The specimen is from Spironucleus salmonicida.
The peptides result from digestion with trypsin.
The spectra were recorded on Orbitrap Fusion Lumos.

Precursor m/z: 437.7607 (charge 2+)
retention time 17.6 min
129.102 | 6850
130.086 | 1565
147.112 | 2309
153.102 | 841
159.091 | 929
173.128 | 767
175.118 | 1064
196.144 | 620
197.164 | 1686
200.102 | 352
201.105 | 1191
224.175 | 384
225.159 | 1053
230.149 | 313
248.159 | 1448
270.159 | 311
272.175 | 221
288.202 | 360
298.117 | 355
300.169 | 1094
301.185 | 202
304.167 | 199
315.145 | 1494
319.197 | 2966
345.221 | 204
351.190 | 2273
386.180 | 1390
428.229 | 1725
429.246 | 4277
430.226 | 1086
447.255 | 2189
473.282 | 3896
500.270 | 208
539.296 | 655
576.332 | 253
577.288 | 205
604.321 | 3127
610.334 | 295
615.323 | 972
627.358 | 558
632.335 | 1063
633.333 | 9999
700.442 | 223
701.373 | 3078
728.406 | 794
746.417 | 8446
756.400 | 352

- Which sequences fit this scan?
  KLWQATK (confidence 99%)

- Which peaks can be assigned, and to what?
  y1-H2O at 129.102; y1-NH3 at 130.086; y1 at 147.112; immonium W at 159.091; internal QA at 200.102; b2-H2O at 224.175; b2-NH3 at 225.159; y2-H2O at 230.149; y2 at 248.159; internal LW-CO at 272.175; internal LW at 300.169; y3-H2O at 301.185; internal WQ at 315.145; y3 at 319.197; internal WQA at 386.180; internal LWQ at 428.229; precursor-NH3++ at 429.246; y4-NH3 at 430.226; y4 at 447.255; b4-NH3 at 539.296; b5-NH3 at 610.334; y5-H2O at 615.323; b5 at 627.358; y5 at 633.333; b6 at 728.406; y6 at 746.417

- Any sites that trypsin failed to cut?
  No cut occurred after K1, so the count is 1.

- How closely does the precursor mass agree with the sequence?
  Against the calculated m/z of 437.7609, the error is -0.4 ppm.